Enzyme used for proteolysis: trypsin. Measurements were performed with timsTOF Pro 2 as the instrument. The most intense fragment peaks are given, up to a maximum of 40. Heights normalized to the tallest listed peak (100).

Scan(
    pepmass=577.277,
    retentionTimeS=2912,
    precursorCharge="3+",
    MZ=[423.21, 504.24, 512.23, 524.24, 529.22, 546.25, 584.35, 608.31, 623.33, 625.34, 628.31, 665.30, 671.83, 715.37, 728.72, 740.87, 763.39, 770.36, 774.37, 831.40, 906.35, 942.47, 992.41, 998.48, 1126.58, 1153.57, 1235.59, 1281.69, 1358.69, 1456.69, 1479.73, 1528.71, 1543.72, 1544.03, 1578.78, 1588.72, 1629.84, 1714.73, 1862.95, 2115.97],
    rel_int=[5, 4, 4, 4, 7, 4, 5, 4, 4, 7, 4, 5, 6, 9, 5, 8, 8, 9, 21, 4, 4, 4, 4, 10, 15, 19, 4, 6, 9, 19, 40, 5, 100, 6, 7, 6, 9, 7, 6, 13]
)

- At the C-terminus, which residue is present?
  Lysine (K)

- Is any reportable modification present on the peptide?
  Yes. Present: oxidation on M10.

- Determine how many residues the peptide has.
  Length: 15 residues.

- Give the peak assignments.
    623.33 y(5)
  770.36 y(6) +M(ox)
  998.48 y(8) +DI
  1126.58 y(9) +K
  628.31 y(10)(2+) +E
  671.83 y(11)(2+) +S
  1456.69 y(12) +N
  1543.72 y(13) +S
  1479.73 y(13)-CH4SO

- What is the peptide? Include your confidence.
  1. SVSNSEKDIM(ox)AEIYK, 0.99

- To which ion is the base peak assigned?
  Ion y(13) is the peak at m/z 1543.72: the last 13 residues (SNSEKDIMAEIYK), charge 1+.

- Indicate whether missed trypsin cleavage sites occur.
  Missed sites: 1, after K7.

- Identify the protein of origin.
  Cathepsin B (CTSB, P07858), residues 231 to 245.

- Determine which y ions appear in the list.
  y5, y6, y8, y9, y10, y11, y12 and y13.